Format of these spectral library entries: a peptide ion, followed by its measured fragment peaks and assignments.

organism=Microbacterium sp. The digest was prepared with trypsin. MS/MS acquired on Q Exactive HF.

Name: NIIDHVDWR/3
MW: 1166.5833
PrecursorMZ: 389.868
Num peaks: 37
85.0403 33
86.0970 999 imm(L/I)
87.0560 155 a1
88.0398 32 imm(D)
110.0237 29
110.0715 380 imm(H)
112.0878 26 imm(R-NH3)
113.1077 27
120.0813 136
127.0872 89
141.1020 236
155.0815 36
155.1174 165
158.0936 27 y1-NH3
166.0860 49
175.1193 129 y1
182.1546 47
183.1128 172
199.1811 24
200.1393 443 a2
209.1402 29
219.1484 26
225.0981 38 int. DH-CO
236.0676 26
253.0936 239 int. DH
279.1714 36
313.3365 25
344.1719 42 y2-NH3
348.1707 32 y5-NH3++
352.1624 96 int. DHV
361.1979 909 y2
366.1775 89 int. IDH
467.1880 79 int. DHVD
476.2230 144 y3
575.2953 169 y4
580.2735 41
712.3605 41 y5
Certainty: 0.99

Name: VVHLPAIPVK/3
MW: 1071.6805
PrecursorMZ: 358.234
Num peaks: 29
84.0814 115 imm(K-NH3)
86.0971 999 imm(L/I)
110.0719 130 imm(H)
120.3511 16
129.1026 104 y1-H2O
130.0655 21
130.0865 118 y1-NH3
132.0806 23
136.0762 21
147.1129 243 y1
152.4695 15
159.0919 32
169.1338 258 int. PV-CO
170.0611 94
175.1187 22
197.1292 117 int. PV
213.2319 25
223.1544 20 int. HL-CO
237.1359 31 int. VH
246.1823 89 y2
251.1503 75 int. HL
336.2030 223 b3
343.2343 258 y3
350.2198 18 int. VHL
419.2394 22 int. HLPA
421.2934 21 a4
449.2878 114 b4
450.2977 18
617.3765 147 b6
Certainty: 0.99

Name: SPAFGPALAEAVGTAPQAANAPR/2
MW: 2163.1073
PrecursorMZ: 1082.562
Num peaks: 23
175.1184 137 y1
222.0890 114
238.1201 122 b3-H2O
239.1137 925
256.1288 230 b3
272.1723 117 y2
352.1979 779
598.2584 158
770.3510 174
824.4378 518 y8
895.4706 123 y9
1053.5414 865 y11
1152.6096 231 y12
1223.6420 218 y13
1352.7002 463 y14
1394.7067 999
1423.7250 648 y15
1536.7806 174
1566.7913 196
1681.8123 328
1704.9095 193 y18
1761.8948 361 y19
1925.9369 157
Certainty: 0.99

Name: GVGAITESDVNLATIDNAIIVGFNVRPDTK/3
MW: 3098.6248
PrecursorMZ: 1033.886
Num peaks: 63
214.1191 747 b3
215.1402 70 int. IT
225.1594 50
227.1755 68 int. II
228.1352 154 int. NL
231.0977 85 int. TE
240.1340 74
242.1505 146 int. GAI
248.1616 474 y2
257.1604 691 a4
285.1567 999 b4
296.1984 154
298.1407 75
299.1736 381 int. NLA
302.5289 65
315.2028 76
327.2072 54
329.1457 63 int. DVN
343.1997 49 int. GAIT
353.2180 171
368.1932 86
370.2448 526 a5
382.2112 63
386.2094 48
398.2413 373 b5
414.2003 71 int. IDNA
433.1551 79 int. TESD
442.2306 57 y4-H2O
460.2406 197 y4
471.2932 51 a6
497.2349 148
499.2893 71 b6
515.2453 85
529.2634 62
586.2856 67
610.3209 88 b7-H2O
616.3400 176 y5
628.3347 71 b7
683.3418 53
741.3481 58
813.3969 64
829.4512 236 y7
830.4034 68 b9
976.5131 87 y8
998.5477 90
1043.4998 55 b11
1114.5725 76
1132.6152 769 y10
1228.6783 59 y11-NH3
1245.7007 671 y11
1352.1870 56
1358.7845 215 y12
1359.7896 227 y12 13C
1429.8102 80 y13
1543.8717 263 y14
1544.8416 158
1658.8951 343 y15
1771.9640 178 y16
1773.0029 75
1873.0365 217 y17
1874.0085 209
1944.0642 81 y18
1945.0454 157
Certainty: 0.99